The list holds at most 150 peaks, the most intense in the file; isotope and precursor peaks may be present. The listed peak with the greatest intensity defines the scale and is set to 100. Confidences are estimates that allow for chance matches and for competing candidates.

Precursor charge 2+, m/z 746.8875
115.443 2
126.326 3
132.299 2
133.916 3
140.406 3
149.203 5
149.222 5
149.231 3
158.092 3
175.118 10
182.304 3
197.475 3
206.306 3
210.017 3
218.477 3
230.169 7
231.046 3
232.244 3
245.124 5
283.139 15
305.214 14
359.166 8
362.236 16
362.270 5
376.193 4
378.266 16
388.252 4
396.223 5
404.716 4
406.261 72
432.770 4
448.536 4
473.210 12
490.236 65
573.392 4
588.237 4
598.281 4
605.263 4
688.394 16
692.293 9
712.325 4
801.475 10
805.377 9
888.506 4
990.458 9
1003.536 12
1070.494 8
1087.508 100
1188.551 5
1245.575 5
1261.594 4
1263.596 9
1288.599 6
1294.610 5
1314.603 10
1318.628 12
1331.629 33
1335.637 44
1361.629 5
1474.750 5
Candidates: {"[+304.2071]-TPGQLSDNNSR": "very strong, 99%"}
Modifications: a TMTpro tag on the N-terminus; Calculated monoisotopic mass: 1491.7602 Da; Matched intensity: 62%; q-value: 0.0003; Protein: Vacuolar protein sorting-associated protein 26B (Vps26b, Q8C0E2); Location: 325-335; Order taken from the database: G3-Q4, N9-S10
Fragment matches:
* 158.092 = y1-17
* 175.118 = y1
* 245.124 = y2-17
* 283.139 = int. PGQ
* 305.214 = cleaved tag
* 359.166 = y3-17
* 376.193 = y3
* 378.266 = a1
* 396.223 = int. PGQL
* 406.261 = b1
* 473.210 = y4-17
* 490.236 = y4
* 588.237 = y5-17
* 598.281 = int. PGQLSD
* 605.263 = y5
* 688.394 = b4
* 692.293 = y6
* 801.475 = b5
* 805.377 = y7
* 888.506 = b6
* 990.458 = y9
* 1003.536 = b7
* 1087.508 = y10

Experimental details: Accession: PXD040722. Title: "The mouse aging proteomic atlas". The specimen is from Mus musculus. Sample details: strain: C57BL/6J; genotype: wild type; mixed in run: ages 6, 15, 24 and 30 months. Peptides were generated by digestion with trypsin. The mass spectrometer used for acquisition was Orbitrap Fusion Lumos.